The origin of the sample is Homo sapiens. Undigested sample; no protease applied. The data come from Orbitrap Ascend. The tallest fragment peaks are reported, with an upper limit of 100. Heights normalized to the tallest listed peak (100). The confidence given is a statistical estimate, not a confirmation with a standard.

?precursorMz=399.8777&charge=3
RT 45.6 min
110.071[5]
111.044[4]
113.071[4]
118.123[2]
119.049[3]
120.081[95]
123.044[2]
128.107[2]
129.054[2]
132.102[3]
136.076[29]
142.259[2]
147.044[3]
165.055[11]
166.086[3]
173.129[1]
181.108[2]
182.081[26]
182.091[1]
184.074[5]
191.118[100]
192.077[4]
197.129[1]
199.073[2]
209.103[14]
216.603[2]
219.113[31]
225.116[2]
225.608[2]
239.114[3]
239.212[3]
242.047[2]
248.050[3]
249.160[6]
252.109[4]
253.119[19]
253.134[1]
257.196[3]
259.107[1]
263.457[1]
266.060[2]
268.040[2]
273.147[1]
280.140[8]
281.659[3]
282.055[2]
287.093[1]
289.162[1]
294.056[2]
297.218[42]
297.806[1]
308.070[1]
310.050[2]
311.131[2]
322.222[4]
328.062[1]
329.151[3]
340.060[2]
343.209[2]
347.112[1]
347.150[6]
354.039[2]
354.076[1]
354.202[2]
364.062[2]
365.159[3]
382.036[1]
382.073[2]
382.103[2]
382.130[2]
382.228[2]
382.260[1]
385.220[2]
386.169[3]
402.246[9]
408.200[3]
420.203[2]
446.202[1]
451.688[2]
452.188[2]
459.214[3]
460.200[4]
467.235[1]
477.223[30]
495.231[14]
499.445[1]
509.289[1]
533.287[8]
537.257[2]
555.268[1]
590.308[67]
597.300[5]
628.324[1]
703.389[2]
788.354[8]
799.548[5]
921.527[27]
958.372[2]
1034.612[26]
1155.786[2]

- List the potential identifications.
  AHAQSIGMNRL [0.99]

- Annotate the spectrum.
  - 132.102: y1
- 402.246: y3
- 533.287: y4
- 590.308: y5
- 703.389: y6
- 209.103: b2
- 280.140: b3
- 408.200: b4
- 495.231: b5
- 385.220: y3-NH3
- 477.223: b5-H2O
- 239.114: b5-H2O++
- 181.108: a2
- 467.235: a5
- 459.214: int GMNR
- 110.071: Imm-H

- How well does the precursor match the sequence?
  Against the calculated m/z of 399.8768, the error is +2.4 ppm.

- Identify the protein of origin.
  DNA replication licensing factor MCM3 (MCM3, P25205), residues 758 to 768.